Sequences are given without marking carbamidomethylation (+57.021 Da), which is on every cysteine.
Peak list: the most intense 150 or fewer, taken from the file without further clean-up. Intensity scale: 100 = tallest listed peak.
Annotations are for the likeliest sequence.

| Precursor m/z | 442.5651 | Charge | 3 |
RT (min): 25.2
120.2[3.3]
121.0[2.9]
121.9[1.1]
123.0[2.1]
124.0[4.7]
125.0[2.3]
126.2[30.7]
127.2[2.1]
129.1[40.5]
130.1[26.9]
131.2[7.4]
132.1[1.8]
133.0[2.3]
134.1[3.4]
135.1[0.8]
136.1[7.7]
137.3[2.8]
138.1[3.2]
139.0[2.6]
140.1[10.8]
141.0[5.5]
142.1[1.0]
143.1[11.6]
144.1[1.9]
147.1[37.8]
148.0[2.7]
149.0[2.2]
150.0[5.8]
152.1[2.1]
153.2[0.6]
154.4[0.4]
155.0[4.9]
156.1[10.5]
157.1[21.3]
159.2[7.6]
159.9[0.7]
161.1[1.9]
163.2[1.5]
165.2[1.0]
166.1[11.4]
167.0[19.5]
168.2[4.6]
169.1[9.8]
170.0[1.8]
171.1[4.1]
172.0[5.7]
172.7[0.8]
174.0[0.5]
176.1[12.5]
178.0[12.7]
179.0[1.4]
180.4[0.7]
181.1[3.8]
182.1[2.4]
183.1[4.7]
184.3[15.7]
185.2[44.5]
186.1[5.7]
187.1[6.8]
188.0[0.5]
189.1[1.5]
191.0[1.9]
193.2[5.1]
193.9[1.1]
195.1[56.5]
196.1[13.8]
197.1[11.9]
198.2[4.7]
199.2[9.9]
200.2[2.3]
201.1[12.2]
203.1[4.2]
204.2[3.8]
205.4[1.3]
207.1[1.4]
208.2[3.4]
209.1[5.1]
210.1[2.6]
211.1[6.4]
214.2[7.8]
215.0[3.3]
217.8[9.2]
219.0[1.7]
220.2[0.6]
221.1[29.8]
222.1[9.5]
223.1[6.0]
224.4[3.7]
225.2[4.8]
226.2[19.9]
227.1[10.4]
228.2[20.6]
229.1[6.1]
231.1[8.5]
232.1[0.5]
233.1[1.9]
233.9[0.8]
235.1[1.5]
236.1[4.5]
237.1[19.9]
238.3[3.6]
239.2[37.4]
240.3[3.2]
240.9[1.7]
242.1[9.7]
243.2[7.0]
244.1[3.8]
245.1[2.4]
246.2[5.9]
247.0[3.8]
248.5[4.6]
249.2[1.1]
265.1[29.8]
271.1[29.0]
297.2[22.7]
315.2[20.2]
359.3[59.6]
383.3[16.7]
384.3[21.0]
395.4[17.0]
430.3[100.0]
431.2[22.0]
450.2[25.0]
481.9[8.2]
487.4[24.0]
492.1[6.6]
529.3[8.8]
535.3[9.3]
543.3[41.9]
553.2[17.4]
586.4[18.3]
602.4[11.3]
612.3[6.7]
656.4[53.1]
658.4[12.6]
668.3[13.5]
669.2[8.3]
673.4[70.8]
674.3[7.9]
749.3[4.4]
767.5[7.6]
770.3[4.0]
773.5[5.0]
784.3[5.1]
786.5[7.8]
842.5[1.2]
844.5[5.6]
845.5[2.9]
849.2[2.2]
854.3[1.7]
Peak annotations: 359.3 [y_3 +ALR]; 430.3 [y_4 +A]; 543.3 [y_5 +I]; 658.4 [y_6 +D]; 773.5 [y_7 +D]; 844.5 [y_8 +A]; 239.2 [b_2 +TH]; 553.2 [b_5 +DKA]; 668.3 [b_6 +D]; 157.1 [y_1-H2O]; 221.1 [b_2-H2O]; 383.3 [b_7-H2O^2]; 535.3 [b_5-H2O or y_10-H2O^2]; 431.2 [y_4 isotope]; 845.5 [y_8 isotope]
Candidate: THDKADDIAALR (99%)
Mods: none; Error: -0.0 ppm; Matched intensity: 25%; Bond coverage: 7 of 11; Protein: Acetoacetyl-CoA synthase (MSMEG_6024, A0R511); Location: 200-211

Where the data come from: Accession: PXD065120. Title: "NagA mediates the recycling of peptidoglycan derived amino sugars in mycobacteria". Species sampled: Mycolicibacterium smegmatis. Conditions of this sample: material: whole cells; medium: Middlebrook 7H9; time: mid-exponential phase (OD600 0.8); genotype: nagA deletion mutant. The digest was prepared with trypsin. Spectra were acquired on Orbitrap Fusion. The fragment scans are low resolution (about ±0.5 m/z).